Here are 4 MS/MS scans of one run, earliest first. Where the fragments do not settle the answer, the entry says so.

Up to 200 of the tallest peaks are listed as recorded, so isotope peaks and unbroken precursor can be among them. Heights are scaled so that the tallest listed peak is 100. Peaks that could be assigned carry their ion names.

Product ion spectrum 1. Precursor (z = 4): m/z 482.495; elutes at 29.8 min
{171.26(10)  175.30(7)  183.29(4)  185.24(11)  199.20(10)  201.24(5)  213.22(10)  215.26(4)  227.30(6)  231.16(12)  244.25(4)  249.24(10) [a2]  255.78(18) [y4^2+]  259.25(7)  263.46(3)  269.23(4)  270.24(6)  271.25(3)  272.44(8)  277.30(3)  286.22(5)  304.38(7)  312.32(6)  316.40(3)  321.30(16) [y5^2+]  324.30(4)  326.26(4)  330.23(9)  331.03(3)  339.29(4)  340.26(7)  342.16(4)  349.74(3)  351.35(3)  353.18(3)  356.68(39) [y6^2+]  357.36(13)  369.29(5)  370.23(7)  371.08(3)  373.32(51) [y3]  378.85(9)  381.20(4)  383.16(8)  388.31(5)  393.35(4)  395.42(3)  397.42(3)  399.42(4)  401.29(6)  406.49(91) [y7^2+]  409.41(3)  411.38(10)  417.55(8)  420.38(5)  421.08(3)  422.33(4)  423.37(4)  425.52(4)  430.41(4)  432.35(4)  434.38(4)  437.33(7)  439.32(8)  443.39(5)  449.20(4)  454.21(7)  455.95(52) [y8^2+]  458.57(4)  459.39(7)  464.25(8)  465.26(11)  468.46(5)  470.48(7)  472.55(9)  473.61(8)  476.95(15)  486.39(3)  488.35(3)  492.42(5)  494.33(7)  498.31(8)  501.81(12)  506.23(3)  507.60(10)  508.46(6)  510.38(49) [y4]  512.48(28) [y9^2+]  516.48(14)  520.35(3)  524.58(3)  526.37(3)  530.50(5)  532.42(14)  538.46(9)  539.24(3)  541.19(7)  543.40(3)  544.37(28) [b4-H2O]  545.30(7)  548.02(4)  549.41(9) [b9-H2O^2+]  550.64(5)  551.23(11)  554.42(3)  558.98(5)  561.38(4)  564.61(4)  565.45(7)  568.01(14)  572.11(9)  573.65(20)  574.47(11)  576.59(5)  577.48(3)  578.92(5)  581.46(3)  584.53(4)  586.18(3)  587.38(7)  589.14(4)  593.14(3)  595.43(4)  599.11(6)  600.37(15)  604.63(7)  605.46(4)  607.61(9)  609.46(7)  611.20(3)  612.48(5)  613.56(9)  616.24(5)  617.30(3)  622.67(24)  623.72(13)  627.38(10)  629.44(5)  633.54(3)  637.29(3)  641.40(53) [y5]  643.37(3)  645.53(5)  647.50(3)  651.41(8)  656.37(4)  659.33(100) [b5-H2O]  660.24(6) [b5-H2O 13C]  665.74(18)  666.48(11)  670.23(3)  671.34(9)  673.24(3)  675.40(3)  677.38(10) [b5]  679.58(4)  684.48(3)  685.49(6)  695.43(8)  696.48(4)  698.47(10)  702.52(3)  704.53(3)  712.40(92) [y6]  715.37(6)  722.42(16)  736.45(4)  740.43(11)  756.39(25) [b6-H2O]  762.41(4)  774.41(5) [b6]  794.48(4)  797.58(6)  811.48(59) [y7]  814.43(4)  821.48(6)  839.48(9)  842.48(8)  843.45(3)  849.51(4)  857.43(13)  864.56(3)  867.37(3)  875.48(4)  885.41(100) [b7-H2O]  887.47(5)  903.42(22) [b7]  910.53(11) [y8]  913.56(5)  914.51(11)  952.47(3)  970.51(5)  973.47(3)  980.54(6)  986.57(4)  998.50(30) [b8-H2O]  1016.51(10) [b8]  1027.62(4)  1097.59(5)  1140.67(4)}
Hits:
- EFERDPELVVAMHPTR picked at isotope +1 0.99

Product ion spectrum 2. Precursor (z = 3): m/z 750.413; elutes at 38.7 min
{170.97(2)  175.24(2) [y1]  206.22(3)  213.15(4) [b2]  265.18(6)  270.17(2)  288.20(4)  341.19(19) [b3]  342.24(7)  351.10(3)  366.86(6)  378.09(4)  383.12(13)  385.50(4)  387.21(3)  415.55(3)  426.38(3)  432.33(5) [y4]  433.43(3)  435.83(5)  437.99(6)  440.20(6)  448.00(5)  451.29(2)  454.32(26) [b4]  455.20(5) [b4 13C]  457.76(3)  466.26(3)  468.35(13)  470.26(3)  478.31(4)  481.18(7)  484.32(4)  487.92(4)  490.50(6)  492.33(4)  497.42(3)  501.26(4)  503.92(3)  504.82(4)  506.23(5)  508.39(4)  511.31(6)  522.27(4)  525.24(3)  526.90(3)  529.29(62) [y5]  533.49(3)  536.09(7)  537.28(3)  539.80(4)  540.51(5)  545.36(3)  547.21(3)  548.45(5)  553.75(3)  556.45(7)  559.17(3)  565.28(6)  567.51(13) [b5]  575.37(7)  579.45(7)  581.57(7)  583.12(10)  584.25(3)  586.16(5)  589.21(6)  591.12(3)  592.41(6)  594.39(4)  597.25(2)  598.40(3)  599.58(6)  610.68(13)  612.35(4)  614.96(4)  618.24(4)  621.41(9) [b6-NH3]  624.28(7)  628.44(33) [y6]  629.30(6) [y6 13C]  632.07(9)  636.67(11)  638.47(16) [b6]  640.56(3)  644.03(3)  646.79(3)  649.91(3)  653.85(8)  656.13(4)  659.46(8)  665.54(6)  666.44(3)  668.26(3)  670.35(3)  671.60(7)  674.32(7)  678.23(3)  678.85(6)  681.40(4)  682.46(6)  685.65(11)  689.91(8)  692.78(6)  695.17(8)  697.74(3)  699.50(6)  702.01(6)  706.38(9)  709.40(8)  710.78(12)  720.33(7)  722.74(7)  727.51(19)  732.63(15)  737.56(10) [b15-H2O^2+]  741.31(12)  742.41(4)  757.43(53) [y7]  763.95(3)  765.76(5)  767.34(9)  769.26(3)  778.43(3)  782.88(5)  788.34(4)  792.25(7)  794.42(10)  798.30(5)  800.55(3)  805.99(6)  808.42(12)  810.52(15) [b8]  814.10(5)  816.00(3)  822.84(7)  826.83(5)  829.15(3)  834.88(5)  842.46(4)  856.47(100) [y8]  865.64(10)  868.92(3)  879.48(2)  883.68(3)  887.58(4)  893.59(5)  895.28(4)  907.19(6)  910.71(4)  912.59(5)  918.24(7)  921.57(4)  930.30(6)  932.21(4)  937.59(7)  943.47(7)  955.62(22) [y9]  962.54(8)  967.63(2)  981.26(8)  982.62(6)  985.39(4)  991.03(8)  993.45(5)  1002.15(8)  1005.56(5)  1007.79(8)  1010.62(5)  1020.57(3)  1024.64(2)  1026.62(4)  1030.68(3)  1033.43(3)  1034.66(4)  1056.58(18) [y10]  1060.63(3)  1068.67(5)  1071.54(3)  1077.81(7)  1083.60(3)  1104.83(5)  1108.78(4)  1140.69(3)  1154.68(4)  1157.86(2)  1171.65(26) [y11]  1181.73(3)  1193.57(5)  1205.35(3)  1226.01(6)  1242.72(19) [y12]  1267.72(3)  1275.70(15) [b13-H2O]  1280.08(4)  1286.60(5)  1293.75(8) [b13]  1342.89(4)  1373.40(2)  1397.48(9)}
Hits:
- VIQLLAGDPVADTVVEVPGAER picked at isotope +1 0.99

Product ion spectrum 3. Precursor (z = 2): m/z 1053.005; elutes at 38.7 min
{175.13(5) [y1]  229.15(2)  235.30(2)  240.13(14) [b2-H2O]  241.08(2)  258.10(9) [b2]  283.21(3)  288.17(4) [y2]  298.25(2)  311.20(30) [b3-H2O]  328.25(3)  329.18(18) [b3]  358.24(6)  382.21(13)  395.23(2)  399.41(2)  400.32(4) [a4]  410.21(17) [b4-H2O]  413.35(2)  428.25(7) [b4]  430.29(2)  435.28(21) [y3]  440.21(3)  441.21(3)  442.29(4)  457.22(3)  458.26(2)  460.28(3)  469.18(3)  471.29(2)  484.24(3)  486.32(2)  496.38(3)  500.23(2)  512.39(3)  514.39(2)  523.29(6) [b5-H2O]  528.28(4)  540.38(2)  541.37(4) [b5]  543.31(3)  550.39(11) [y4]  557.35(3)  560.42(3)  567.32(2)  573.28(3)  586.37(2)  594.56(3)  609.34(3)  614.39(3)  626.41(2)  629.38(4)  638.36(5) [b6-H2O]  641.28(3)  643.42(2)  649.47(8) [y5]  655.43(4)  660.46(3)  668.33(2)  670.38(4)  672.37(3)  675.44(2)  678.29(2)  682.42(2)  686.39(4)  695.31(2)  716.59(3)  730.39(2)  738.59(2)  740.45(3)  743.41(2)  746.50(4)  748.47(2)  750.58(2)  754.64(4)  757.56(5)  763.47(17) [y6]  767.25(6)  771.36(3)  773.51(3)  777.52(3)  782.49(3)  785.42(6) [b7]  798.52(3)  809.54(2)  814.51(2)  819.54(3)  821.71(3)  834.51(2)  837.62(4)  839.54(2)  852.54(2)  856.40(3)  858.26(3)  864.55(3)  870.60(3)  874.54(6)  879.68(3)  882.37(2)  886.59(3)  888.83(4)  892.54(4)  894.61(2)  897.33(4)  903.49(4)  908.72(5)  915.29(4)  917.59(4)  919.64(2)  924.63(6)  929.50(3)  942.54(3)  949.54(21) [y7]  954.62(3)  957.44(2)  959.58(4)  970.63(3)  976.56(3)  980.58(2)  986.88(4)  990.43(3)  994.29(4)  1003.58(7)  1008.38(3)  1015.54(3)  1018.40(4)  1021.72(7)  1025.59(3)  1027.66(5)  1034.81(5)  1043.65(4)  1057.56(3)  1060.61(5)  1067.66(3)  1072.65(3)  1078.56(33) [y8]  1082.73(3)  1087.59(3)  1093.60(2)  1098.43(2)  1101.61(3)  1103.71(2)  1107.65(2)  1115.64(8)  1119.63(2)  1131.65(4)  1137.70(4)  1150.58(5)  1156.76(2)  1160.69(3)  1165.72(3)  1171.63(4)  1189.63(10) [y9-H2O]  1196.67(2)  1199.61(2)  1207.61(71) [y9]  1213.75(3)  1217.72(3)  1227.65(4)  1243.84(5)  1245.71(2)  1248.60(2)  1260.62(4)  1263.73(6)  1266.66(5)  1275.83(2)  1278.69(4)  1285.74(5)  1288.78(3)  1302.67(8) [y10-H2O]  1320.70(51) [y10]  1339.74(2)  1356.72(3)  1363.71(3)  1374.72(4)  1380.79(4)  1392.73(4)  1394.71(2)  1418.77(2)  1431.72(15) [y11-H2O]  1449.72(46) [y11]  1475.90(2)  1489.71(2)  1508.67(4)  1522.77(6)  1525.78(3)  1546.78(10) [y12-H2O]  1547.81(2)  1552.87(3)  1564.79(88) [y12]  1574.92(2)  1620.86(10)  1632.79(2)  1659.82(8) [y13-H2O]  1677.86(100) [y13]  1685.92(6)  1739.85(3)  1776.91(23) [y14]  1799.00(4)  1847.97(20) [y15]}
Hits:
- EQAVLDEIEEE[Carbamidomethyl]NVDFLR 0.45
- EQAVLDEIEE[Carbamidomethyl]ENVDFLR 0.25
Localization is not certain.

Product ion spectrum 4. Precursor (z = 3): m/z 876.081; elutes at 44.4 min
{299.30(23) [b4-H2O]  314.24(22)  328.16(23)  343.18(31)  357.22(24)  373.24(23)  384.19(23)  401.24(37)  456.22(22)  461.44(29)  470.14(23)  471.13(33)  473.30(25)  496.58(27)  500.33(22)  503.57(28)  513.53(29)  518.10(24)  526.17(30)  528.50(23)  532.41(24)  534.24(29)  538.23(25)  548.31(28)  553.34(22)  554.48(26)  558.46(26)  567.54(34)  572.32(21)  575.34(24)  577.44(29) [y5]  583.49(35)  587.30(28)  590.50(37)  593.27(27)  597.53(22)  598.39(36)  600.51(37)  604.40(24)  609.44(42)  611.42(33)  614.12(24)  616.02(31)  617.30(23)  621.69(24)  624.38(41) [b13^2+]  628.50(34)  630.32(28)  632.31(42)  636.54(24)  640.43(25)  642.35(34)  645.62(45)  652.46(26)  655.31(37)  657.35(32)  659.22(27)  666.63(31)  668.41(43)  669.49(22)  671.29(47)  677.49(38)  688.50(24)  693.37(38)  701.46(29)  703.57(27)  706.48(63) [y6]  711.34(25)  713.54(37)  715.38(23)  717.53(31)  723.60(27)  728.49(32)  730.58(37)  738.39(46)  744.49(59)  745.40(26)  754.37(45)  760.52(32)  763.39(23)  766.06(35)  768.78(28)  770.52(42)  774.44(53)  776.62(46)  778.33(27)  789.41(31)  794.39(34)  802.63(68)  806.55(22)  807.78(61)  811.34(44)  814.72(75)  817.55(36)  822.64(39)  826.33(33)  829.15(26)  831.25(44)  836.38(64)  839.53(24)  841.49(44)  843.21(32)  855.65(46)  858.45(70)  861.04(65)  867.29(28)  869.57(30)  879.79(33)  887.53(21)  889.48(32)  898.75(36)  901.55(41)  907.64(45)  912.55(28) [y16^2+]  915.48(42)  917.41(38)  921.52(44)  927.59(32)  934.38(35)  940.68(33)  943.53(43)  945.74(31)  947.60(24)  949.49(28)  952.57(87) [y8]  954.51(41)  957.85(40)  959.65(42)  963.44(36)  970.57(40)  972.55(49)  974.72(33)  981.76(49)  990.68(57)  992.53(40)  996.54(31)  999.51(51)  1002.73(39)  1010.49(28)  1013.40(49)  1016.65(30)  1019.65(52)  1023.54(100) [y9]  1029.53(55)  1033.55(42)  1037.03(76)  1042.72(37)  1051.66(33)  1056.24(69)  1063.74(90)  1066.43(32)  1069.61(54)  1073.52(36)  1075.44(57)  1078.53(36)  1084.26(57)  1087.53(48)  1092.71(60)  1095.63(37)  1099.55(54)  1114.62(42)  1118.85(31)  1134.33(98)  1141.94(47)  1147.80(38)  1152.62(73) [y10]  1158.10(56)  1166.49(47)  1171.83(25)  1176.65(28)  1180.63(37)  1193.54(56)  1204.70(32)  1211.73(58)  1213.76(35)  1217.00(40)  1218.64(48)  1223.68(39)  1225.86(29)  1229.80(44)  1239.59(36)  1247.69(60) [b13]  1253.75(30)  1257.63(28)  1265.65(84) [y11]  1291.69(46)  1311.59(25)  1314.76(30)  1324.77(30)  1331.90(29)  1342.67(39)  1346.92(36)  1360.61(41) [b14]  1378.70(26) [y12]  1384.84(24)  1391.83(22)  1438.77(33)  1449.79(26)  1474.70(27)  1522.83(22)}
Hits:
- ATGSADDLAGC[Carbamidomethyl]DLIIEAVFEDSDLK picked at isotope +1 0.75

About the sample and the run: Sample details: run type: fraction series; organism: Candidatus Nanohaloarchaeum antarcticus with Halorubrum lacusprofundi (enrichment co-culture); material: cells (whole cell protein extract); extract: SDS-PAGE gel slice, in-gel trypsin digest; fraction: gel slice 52-95 kDa. The peptides result from digestion with trypsin. Measured on Orbitrap Fusion Lumos. Fragments were measured at unit resolution, so match them within 0.5 m/z.